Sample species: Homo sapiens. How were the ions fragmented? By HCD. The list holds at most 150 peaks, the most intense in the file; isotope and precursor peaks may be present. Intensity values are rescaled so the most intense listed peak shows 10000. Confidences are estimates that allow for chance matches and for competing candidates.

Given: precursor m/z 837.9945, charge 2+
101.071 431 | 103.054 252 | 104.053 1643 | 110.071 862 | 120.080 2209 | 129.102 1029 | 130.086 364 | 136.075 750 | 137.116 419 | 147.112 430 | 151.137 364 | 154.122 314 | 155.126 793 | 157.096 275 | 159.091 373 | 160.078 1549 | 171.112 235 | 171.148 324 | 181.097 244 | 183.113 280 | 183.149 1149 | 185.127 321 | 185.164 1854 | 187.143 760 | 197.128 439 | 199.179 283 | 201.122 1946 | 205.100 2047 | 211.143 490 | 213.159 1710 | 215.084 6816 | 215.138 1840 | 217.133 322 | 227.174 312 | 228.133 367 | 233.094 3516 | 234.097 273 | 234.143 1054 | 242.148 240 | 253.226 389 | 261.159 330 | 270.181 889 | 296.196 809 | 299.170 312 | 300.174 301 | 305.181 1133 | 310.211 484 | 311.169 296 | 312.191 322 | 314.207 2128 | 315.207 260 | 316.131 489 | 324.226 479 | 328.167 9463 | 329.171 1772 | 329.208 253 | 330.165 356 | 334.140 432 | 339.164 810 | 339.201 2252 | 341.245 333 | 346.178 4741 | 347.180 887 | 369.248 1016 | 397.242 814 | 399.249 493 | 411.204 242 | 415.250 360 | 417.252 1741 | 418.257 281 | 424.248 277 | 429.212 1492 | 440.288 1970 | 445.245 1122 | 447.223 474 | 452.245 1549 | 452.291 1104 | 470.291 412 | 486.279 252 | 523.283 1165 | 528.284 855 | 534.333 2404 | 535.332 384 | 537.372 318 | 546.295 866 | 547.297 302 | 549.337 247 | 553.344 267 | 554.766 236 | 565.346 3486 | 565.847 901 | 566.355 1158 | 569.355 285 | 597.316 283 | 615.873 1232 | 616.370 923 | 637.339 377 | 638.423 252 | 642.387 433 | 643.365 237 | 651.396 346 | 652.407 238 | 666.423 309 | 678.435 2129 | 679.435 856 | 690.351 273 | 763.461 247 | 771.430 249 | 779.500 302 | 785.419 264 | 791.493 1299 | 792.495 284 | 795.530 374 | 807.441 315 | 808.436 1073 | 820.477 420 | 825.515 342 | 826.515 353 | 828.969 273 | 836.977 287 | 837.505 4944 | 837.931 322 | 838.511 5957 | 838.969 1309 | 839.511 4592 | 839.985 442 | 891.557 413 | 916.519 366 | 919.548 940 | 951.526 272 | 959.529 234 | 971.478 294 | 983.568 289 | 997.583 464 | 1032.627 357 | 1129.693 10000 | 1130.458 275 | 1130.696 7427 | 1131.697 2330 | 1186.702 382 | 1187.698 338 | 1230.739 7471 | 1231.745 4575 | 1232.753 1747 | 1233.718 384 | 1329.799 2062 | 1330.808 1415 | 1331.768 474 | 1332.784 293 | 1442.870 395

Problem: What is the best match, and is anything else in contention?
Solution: MTLVTPLQLLLFASK (99%)

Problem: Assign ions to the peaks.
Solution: 1129.693 [y10], 328.167 [b3-H2O], 1230.739 [y11], 1130.696 [y10 iso1], 215.084 [b2-H2O], 346.178 [b3], 1231.745 [y11 iso1], 233.094 [b2], 565.346 [y10++], 1131.697 [y10 iso2], 339.201 [internal-PLQ], 120.080 [Imm-F], 314.207 [internal-TLV], 1329.799 [y12], 205.100 [a2], 201.122 [internal-VT], 185.164 [internal-LV-CO], 215.138 [internal-TL], 329.171 [b3-H2O iso1], 1232.753 [y11 iso2], 417.252 [a4], 213.159 [internal-LV], 104.053 [Imm-M], 452.245 [y4], 1330.808 [y12 iso1], 791.493 [y7], 615.873 [y11++], 183.149 [internal-PL-CO], 305.181 [y3], 445.245 [b4], 234.143 [y2], 129.102 [y1-H2O], 919.548 [y8], 616.370 [y11++ iso1], 565.847 [y10++ iso1], 347.180 [b3 iso1], 546.295 [b5], 528.284 [b5-H2O], 296.196 [internal-TLV-H2O], 187.143 [internal-TL-CO], 211.143 [internal-PL], 997.583 [b9], 197.128 [internal-TL-H2O], 101.071 [Imm-Q], 147.112 [y1], 1442.870 [y13], 130.086 [y1-NH3], 415.250 [internal-TLVT], 1032.627 [y9], 261.159 [internal-LF], 312.191 [internal-TPL], 227.174 [internal-LL], 547.297 [b5 iso1], 792.495 [y7 iso1], 199.179 [internal-LL-CO], 418.257 [a4 iso1], 183.113 [internal-VT-H2O], 234.097 [b2 iso1], 315.207 [internal-TLV iso1], 763.461 [y14-H2O++], 242.148 [internal-LQ]

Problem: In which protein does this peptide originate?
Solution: ATP-dependent RNA helicase A (DHX9, Q08211), residues 1059 to 1073.

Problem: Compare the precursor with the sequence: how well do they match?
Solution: The theoretical value, m/z 837.9968, yields a relative error of -2.7 ppm.